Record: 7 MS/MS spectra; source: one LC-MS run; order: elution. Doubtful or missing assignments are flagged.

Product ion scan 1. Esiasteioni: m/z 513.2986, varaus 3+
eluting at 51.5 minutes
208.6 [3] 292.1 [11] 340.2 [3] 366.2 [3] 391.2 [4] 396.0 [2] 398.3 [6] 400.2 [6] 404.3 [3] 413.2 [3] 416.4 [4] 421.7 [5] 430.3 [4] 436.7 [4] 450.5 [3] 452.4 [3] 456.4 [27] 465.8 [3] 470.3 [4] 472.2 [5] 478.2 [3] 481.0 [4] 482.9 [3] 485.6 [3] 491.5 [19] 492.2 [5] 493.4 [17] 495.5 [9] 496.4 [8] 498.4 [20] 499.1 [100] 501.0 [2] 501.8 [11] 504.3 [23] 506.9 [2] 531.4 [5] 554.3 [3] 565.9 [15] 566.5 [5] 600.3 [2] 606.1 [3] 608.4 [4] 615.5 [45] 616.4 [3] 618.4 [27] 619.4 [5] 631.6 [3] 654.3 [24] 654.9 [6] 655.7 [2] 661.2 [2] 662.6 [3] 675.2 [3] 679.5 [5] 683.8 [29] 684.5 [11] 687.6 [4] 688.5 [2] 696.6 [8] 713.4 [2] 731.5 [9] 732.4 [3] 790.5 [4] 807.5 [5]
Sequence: [+43.0058]-KHVSIAQLSDRLK
Estimated confidence: medium, 80%
Alternative assignments: K[+43.0058]HVSIAQLSDRLK - very low, 10%
Protein: Aspartate aminotransferase (aspB, P53001); Species: Bacillus subtilis; Measured neutral mass: 1536.874 Da
Peak assignments (top candidate):
208.6 [3][n/a] 292.1 [11][b2-NH3+] 340.2 [3][n/a] 366.2 [3][n/a] 391.2 [4][n/a] 396.0 [2][n/a] 398.3 [6][n/a] 400.2 [6][n/a] 404.3 [3][n/a] 413.2 [3][n/a] 416.4 [4][y3+] 421.7 [5][n/a] 430.3 [4][n/a] 436.7 [4][n/a] 450.5 [3][n/a] 452.4 [3][n/a] 456.4 [27][y12+++] 465.8 [3][n/a] 470.3 [4][n/a] 472.2 [5][n/a] 478.2 [3][n/a] 481.0 [4][n/a] 482.9 [3][n/a] 485.6 [3][n/a] 491.5 [19][n/a] 492.2 [5][n/a] 493.4 [17][n/a] 495.5 [9][b4+ or b9-H2O++] 496.4 [8][n/a] 498.4 [20][n/a] 499.1 [100][n/a] 501.0 [2][n/a] 501.8 [11][n/a] 504.3 [23][b9++] 506.9 [2][n/a] 531.4 [5][y4+] 554.3 [3][n/a] 565.9 [15][y10++] 566.5 [5][n/a] 600.3 [2][n/a] 606.1 [3][n/a] 608.4 [4][b5+] 615.5 [45][y11++] 616.4 [3][n/a] 618.4 [27][y5+] 619.4 [5][y5+ M+1] 631.6 [3][n/a] 654.3 [24][n/a] 654.9 [6][n/a] 655.7 [2][n/a] 661.2 [2][n/a] 662.6 [3][n/a] 675.2 [3][n/a] 679.5 [5][b6+] 683.8 [29][y12++] 684.5 [11][n/a] 687.6 [4][n/a] 688.5 [2][n/a] 696.6 [8][n/a] 713.4 [2][n/a] 731.5 [9][y6+] 732.4 [3][y6+ M+1] 790.5 [4][n/a] 807.5 [5][b7+]

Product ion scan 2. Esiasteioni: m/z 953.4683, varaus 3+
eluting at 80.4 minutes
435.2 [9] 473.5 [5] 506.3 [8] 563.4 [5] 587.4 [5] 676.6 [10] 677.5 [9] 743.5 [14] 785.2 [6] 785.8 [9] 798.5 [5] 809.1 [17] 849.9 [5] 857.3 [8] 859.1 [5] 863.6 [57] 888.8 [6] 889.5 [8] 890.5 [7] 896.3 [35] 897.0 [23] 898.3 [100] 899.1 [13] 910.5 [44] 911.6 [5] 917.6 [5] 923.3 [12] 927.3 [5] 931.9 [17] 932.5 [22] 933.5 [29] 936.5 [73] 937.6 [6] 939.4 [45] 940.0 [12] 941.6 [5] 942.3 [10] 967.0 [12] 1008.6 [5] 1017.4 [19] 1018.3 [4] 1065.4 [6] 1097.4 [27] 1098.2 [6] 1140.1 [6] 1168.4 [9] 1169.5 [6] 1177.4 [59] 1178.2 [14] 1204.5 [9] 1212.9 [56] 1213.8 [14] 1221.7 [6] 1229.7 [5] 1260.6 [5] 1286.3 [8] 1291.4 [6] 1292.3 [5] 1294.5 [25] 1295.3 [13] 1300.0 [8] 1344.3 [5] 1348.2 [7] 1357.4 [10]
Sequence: [+43.0058]-EVYAC[+57.0215]C[+57.0215]THPVLSGPAVERINNSTIK
Estimated confidence: fairly high, 85%
Explained intensity: 46%; Protein: Ribose-phosphate pyrophosphokinase (prs, P14193); Species: Bacillus subtilis; Measured neutral mass: 2857.383 Da
Peak assignments:
435.2 [9][b3+] 473.5 [5][y8++] 506.3 [8][b4+] 563.4 [5][n/a] 587.4 [5][y10++] 676.6 [10][y6+] 677.5 [9][n/a] 743.5 [14][y14++] 785.2 [6][n/a] 785.8 [9][n/a] 798.5 [5][n/a] 809.1 [17][n/a] 849.9 [5][n/a] 857.3 [8][n/a] 859.1 [5][n/a] 863.6 [57][y23+++] 888.8 [6][n/a] 889.5 [8][n/a] 890.5 [7][n/a] 896.3 [35][y24+++] 897.0 [23][n/a] 898.3 [100][y17++] 899.1 [13][n/a] 910.5 [44][n/a] 911.6 [5][n/a] 917.6 [5][n/a] 923.3 [12][n/a] 927.3 [5][b7+] 931.9 [17][n/a] 932.5 [22][n/a] 933.5 [29][n/a] 936.5 [73][n/a] 937.6 [6][n/a] 939.4 [45][n/a] 940.0 [12][n/a] 941.6 [5][n/a] 942.3 [10][n/a] 967.0 [12][y18++] 1008.6 [5][n/a] 1017.4 [19][y19++] 1018.3 [4][n/a] 1065.4 [6][n/a] 1097.4 [27][y20++] 1098.2 [6][n/a] 1140.1 [6][b20-H2O++] 1168.4 [9][n/a] 1169.5 [6][n/a] 1177.4 [59][y21++] 1178.2 [14][n/a] 1204.5 [9][n/a] 1212.9 [56][y22++] 1213.8 [14][n/a] 1221.7 [6][n/a] 1229.7 [5][n/a] 1260.6 [5][b10+] 1286.3 [8][n/a] 1291.4 [6][n/a] 1292.3 [5][n/a] 1294.5 [25][y23++] 1295.3 [13][n/a] 1300.0 [8][b23++] 1344.3 [5][n/a] 1348.2 [7][n/a] 1357.4 [10][n/a]

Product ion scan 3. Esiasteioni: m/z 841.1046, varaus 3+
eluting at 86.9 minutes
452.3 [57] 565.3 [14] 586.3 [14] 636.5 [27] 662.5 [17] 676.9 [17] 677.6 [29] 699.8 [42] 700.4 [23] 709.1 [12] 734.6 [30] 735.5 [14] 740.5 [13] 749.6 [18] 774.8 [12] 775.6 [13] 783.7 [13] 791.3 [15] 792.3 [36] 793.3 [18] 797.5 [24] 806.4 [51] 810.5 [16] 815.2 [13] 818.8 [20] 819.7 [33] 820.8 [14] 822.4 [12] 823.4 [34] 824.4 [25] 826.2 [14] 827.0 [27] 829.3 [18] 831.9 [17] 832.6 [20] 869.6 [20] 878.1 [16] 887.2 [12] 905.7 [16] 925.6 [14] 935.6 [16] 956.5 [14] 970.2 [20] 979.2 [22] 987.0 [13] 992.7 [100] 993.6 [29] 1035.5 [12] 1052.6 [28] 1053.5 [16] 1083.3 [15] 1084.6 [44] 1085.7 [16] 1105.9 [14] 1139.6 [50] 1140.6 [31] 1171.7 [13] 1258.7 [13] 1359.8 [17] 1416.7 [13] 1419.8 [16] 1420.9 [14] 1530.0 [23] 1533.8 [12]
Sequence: [+43.0058]-EAILNRESQSSTGIGEGIAIPHAK
Estimated confidence: fairly high, 85%
Explained intensity: 53%; Protein: PTS system fructose-specific EIIABC component (fruA, P71012); Species: Bacillus subtilis; Measured neutral mass: 2520.292 Da
Peak assignments:
452.3 [57][y4+] 565.3 [14][y5+] 586.3 [14][b10++] 636.5 [27][y6+] 662.5 [17][n/a] 676.9 [17][n/a] 677.6 [29][n/a] 699.8 [42][b13-H2O++] 700.4 [23][n/a] 709.1 [12][b13++] 734.6 [30][n/a] 735.5 [14][n/a] 740.5 [13][b6+] 749.6 [18][y7+] 774.8 [12][n/a] 775.6 [13][n/a] 783.7 [13][y16++] 791.3 [15][n/a] 792.3 [36][n/a] 793.3 [18][n/a] 797.5 [24][n/a] 806.4 [51][y8+] 810.5 [16][n/a] 815.2 [13][n/a] 818.8 [20][n/a] 819.7 [33][n/a] 820.8 [14][n/a] 822.4 [12][n/a] 823.4 [34][n/a] 824.4 [25][n/a] 826.2 [14][n/a] 827.0 [27][y17++] 829.3 [18][n/a] 831.9 [17][n/a] 832.6 [20][n/a] 869.6 [20][b7+] 878.1 [16][b17-H2O++] 887.2 [12][b17++] 905.7 [16][n/a] 925.6 [14][n/a] 935.6 [16][y9+] 956.5 [14][b8+] 970.2 [20][n/a] 979.2 [22][b19++] 987.0 [13][n/a] 992.7 [100][y10+] 993.6 [29][y10+ M+1] 1035.5 [12][b20++] 1052.6 [28][n/a] 1053.5 [16][n/a] 1083.3 [15][y21++] 1084.6 [44][b9+] 1085.7 [16][b9+ M+1] 1105.9 [14][y11+] 1139.6 [50][y22++] 1140.6 [31][n/a] 1171.7 [13][b10+] 1258.7 [13][b11+] 1359.8 [17][b12+] 1416.7 [13][b13+] 1419.8 [16][n/a] 1420.9 [14][n/a] 1530.0 [23][b14+] 1533.8 [12][n/a]

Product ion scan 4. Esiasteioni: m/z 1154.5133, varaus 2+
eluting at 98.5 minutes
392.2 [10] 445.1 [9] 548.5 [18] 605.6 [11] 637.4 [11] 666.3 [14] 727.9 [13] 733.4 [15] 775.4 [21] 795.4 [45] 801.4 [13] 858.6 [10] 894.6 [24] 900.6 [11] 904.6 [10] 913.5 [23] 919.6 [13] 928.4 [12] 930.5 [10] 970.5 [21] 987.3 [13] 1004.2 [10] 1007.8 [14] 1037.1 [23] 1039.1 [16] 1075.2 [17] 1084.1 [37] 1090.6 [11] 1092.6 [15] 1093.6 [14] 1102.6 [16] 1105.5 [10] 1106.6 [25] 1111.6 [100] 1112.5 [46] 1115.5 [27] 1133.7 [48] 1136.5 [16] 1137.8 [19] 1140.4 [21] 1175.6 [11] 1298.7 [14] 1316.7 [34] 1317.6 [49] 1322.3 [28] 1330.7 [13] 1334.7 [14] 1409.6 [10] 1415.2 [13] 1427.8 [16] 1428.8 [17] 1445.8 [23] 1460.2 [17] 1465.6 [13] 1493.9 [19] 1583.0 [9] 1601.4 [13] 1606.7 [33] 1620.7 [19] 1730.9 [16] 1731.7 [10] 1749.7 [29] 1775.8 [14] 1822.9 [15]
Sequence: [+43.0058]-VEYLGEEEPEDGGTAEAAAEAK
Estimated confidence: very low, 35%
Measured neutral mass: 2307.012 Da
Peak assignments:
392.2 [10][n/a] 445.1 [9][n/a] 548.5 [18][b4+] 605.6 [11][b5+] 637.4 [11][n/a] 666.3 [14][n/a] 727.9 [13][n/a] 733.4 [15][n/a] 775.4 [21][n/a] 795.4 [45][n/a] 801.4 [13][n/a] 858.6 [10][n/a] 894.6 [24][n/a] 900.6 [11][y10-H2O+] 904.6 [10][n/a] 913.5 [23][n/a] 919.6 [13][n/a] 928.4 [12][n/a] 930.5 [10][n/a] 970.5 [21][n/a] 987.3 [13][n/a] 1004.2 [10][n/a] 1007.8 [14][n/a] 1037.1 [23][n/a] 1039.1 [16][n/a] 1075.2 [17][n/a] 1084.1 [37][n/a] 1090.6 [11][y12+] 1092.6 [15][n/a] 1093.6 [14][n/a] 1102.6 [16][n/a] 1105.5 [10][n/a] 1106.6 [25][n/a] 1111.6 [100][n/a] 1112.5 [46][n/a] 1115.5 [27][n/a] 1133.7 [48][n/a] 1136.5 [16][n/a] 1137.8 [19][n/a] 1140.4 [21][n/a] 1175.6 [11][n/a] 1298.7 [14][y14-H2O+] 1316.7 [34][y14+] 1317.6 [49][n/a] 1322.3 [28][n/a] 1330.7 [13][n/a] 1334.7 [14][n/a] 1409.6 [10][n/a] 1415.2 [13][n/a] 1427.8 [16][y15-H2O+] 1428.8 [17][y15-NH3+] 1445.8 [23][y15+] 1460.2 [17][n/a] 1465.6 [13][n/a] 1493.9 [19][n/a] 1583.0 [9][n/a] 1601.4 [13][n/a] 1606.7 [33][n/a] 1620.7 [19][n/a] 1730.9 [16][b16-H2O+] 1731.7 [10][n/a] 1749.7 [29][n/a] 1775.8 [14][n/a] 1822.9 [15][n/a]

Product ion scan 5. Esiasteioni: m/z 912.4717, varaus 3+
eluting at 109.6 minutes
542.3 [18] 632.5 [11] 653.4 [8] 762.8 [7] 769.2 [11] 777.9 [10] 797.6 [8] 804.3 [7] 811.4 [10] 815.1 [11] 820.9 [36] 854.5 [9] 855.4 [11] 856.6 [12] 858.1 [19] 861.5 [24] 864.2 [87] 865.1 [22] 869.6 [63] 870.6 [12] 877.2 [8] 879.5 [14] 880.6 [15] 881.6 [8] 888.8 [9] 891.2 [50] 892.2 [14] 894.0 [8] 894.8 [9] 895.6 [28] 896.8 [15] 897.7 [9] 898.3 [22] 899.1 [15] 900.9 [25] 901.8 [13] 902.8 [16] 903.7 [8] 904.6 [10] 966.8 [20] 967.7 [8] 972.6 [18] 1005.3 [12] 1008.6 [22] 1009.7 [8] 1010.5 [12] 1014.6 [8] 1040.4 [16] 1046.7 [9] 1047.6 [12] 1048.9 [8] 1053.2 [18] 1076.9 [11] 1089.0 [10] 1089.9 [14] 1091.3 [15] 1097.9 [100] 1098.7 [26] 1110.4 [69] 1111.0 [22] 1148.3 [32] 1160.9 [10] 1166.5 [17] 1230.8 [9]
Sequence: [+43.0058]-AARLVVPEEVRWSGPLQFDHEEK
Estimated confidence: medium, 65%
Measured neutral mass: 2734.393 Da
Peak assignments:
542.3 [18][y4+] 632.5 [11][b11++] 653.4 [8][b6+] 762.8 [7][n/a] 769.2 [11][b13++] 777.9 [10][n/a] 797.6 [8][b14++] 804.3 [7][y6+] 811.4 [10][n/a] 815.1 [11][y13++] 820.9 [36][b21+++] 854.5 [9][n/a] 855.4 [11][n/a] 856.6 [12][n/a] 858.1 [19][n/a] 861.5 [24][b8-H2O+] 864.2 [87][y14++ or b22+++] 865.1 [22][n/a] 869.6 [63][n/a] 870.6 [12][n/a] 877.2 [8][n/a] 879.5 [14][b8+] 880.6 [15][n/a] 881.6 [8][n/a] 888.8 [9][n/a] 891.2 [50][n/a] 892.2 [14][n/a] 894.0 [8][n/a] 894.8 [9][n/a] 895.6 [28][n/a] 896.8 [15][n/a] 897.7 [9][n/a] 898.3 [22][n/a] 899.1 [15][n/a] 900.9 [25][n/a] 901.8 [13][n/a] 902.8 [16][b16++] 903.7 [8][n/a] 904.6 [10][n/a] 966.8 [20][b17++] 967.7 [8][n/a] 972.6 [18][n/a] 1005.3 [12][n/a] 1008.6 [22][b9+] 1009.7 [8][b9+ M+1] 1010.5 [12][n/a] 1014.6 [8][n/a] 1040.4 [16][n/a] 1046.7 [9][n/a] 1047.6 [12][n/a] 1048.9 [8][n/a] 1053.2 [18][n/a] 1076.9 [11][n/a] 1089.0 [10][n/a] 1089.9 [14][n/a] 1091.3 [15][n/a] 1097.9 [100][b19++] 1098.7 [26][n/a] 1110.4 [69][n/a] 1111.0 [22][n/a] 1148.3 [32][n/a] 1160.9 [10][n/a] 1166.5 [17][n/a] 1230.8 [9][b21++]

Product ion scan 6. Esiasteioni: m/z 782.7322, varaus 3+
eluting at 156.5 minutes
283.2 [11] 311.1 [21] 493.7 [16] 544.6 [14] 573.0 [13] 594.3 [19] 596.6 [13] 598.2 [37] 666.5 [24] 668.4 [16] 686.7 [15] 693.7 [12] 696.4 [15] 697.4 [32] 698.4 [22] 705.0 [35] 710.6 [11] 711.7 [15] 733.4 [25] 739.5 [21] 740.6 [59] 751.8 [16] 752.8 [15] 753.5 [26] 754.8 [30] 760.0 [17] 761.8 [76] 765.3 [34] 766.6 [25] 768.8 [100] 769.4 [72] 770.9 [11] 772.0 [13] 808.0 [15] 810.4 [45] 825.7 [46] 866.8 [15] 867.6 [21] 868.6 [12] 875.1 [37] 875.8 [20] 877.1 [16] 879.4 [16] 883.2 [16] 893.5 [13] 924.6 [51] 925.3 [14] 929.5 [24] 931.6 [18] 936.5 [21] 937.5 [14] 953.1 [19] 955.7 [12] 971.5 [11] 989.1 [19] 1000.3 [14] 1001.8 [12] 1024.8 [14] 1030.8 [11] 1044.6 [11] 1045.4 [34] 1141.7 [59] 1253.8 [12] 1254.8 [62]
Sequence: [+43.0058]-DVLQVVIGDGEEIGNVFTSSPK
Estimated confidence: very low, 35%
Measured neutral mass: 2345.175 Da
Peak assignments:
283.2 [11][n/a] 311.1 [21][n/a] 493.7 [16][n/a] 544.6 [14][n/a] 573.0 [13][n/a] 594.3 [19][n/a] 596.6 [13][n/a] 598.2 [37][b5+] 666.5 [24][y6+] 668.4 [16][n/a] 686.7 [15][n/a] 693.7 [12][n/a] 696.4 [15][n/a] 697.4 [32][b6+] 698.4 [22][n/a] 705.0 [35][n/a] 710.6 [11][n/a] 711.7 [15][n/a] 733.4 [25][n/a] 739.5 [21][n/a] 740.6 [59][y14++] 751.8 [16][n/a] 752.8 [15][n/a] 753.5 [26][n/a] 754.8 [30][n/a] 760.0 [17][n/a] 761.8 [76][n/a] 765.3 [34][y7+] 766.6 [25][n/a] 768.8 [100][y15++] 769.4 [72][n/a] 770.9 [11][n/a] 772.0 [13][n/a] 808.0 [15][n/a] 810.4 [45][b7+] 825.7 [46][y16++] 866.8 [15][n/a] 867.6 [21][b8+] 868.6 [12][b8+ M+1] 875.1 [37][y17++] 875.8 [20][n/a] 877.1 [16][n/a] 879.4 [16][y8+] 883.2 [16][n/a] 893.5 [13][n/a] 924.6 [51][y18++] 925.3 [14][n/a] 929.5 [24][n/a] 931.6 [18][n/a] 936.5 [21][y9+] 937.5 [14][y9+ M+1] 953.1 [19][n/a] 955.7 [12][n/a] 971.5 [11][n/a] 989.1 [19][n/a] 1000.3 [14][n/a] 1001.8 [12][n/a] 1024.8 [14][n/a] 1030.8 [11][n/a] 1044.6 [11][n/a] 1045.4 [34][y20++] 1141.7 [59][n/a] 1253.8 [12][n/a] 1254.8 [62][n/a]

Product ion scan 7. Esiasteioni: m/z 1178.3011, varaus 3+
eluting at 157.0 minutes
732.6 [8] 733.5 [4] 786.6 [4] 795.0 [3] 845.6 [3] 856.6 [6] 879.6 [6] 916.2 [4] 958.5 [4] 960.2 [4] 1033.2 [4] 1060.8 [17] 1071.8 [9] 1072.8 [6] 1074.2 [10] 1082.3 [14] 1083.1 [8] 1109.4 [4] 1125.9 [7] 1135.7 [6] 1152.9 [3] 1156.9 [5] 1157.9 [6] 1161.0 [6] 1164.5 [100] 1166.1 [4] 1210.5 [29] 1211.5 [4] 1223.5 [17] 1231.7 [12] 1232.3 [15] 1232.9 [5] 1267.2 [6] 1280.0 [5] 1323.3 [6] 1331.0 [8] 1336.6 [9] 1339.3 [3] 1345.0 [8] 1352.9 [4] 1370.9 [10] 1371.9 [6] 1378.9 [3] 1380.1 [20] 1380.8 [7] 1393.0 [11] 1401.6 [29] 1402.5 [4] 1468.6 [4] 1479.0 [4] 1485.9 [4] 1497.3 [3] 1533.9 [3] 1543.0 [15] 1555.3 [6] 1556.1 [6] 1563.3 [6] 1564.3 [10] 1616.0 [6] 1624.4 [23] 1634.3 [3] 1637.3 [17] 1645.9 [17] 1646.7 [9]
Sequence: [+43.0058]-IPRGLFEQRFGVEALYQDALDILLPVEYPK
Estimated confidence: very low, 35%
Measured neutral mass: 3531.881 Da
Peak assignments:
732.6 [8][y6+] 733.5 [4][y6+ M+1] 786.6 [4][n/a] 795.0 [3][n/a] 845.6 [3][y7+] 856.6 [6][b7+] 879.6 [6][n/a] 916.2 [4][n/a] 958.5 [4][n/a] 960.2 [4][n/a] 1033.2 [4][n/a] 1060.8 [17][n/a] 1071.8 [9][y9+] 1072.8 [6][y9+ M+1] 1074.2 [10][n/a] 1082.3 [14][b18++] 1083.1 [8][n/a] 1109.4 [4][n/a] 1125.9 [7][n/a] 1135.7 [6][n/a] 1152.9 [3][n/a] 1156.9 [5][n/a] 1157.9 [6][n/a] 1161.0 [6][n/a] 1164.5 [100][n/a] 1166.1 [4][n/a] 1210.5 [29][n/a] 1211.5 [4][n/a] 1223.5 [17][n/a] 1231.7 [12][b21++] 1232.3 [15][n/a] 1232.9 [5][n/a] 1267.2 [6][n/a] 1280.0 [5][n/a] 1323.3 [6][n/a] 1331.0 [8][n/a] 1336.6 [9][n/a] 1339.3 [3][y23++] 1345.0 [8][b23++ or b11+] 1352.9 [4][y12-H2O+] 1370.9 [10][y12+] 1371.9 [6][y12+ M+1] 1378.9 [3][n/a] 1380.1 [20][n/a] 1380.8 [7][n/a] 1393.0 [11][n/a] 1401.6 [29][b24++] 1402.5 [4][n/a] 1468.6 [4][n/a] 1479.0 [4][n/a] 1485.9 [4][y13+] 1497.3 [3][n/a] 1533.9 [3][y26++] 1543.0 [15][n/a] 1555.3 [6][n/a] 1556.1 [6][n/a] 1563.3 [6][n/a] 1564.3 [10][b27++] 1616.0 [6][n/a] 1624.4 [23][n/a] 1634.3 [3][n/a] 1637.3 [17][n/a] 1645.9 [17][n/a] 1646.7 [9][n/a]

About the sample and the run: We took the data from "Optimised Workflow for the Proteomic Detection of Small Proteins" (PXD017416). Sample source (organism): Bacillus subtilis subsp. subtilis str. 168. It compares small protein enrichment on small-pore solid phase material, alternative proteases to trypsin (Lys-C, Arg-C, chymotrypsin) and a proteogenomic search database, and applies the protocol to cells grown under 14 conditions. Sample conditions: strain: 168 trp+; material: cells; extract: Lys-C digest; method: LTQ Orbitrap Elite, CID. The proteins were cleaved with trypsin. Tandem mass spectra were obtained by CID. Fragments were measured at unit resolution, so match them within 0.5 m/z.